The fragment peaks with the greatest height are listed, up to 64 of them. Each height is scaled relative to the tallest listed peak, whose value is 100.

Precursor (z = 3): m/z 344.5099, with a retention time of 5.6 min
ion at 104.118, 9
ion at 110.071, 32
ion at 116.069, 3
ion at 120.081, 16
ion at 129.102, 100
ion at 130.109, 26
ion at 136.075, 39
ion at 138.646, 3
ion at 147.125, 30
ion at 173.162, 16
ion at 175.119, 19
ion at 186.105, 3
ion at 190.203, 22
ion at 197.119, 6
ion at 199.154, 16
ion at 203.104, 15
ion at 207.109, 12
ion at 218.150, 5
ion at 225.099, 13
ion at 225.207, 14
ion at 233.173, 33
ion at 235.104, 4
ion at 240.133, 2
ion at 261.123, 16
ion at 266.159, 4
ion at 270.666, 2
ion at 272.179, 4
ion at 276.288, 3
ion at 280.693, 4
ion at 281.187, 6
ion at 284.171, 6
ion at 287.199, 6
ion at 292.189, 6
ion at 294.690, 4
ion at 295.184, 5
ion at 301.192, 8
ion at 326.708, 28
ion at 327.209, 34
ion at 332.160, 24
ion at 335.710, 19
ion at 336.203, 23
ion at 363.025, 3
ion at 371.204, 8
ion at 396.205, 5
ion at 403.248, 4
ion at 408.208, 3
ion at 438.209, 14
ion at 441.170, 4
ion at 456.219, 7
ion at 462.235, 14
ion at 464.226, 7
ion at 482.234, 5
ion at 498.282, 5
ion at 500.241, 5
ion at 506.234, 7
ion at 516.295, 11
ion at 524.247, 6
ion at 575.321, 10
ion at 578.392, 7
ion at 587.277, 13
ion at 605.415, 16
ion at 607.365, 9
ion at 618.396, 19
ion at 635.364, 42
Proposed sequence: PYALSESHK - 99%
PTMs: none
Molecular formula: C46H70N12O15
Error: -0.5 ppm
Bond coverage: 6 of 8
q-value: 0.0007
Observed mass: 1030.508 Da
Residues whose order the peaks leave open: P1-Y2, H8-K9
Ion assignments: 110.071 [H immonium], 129.102 [y1-H2O], 136.075 [Y immonium], 186.105 [y3 2+], 261.123 [b2], 266.159 [y2-H2O], 284.171 [y2], 332.160 [b3], 371.204 [y3], 482.234 [y4-H2O], 500.241 [y4], 587.277 [y5]

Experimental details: The sample was digested using trypsin.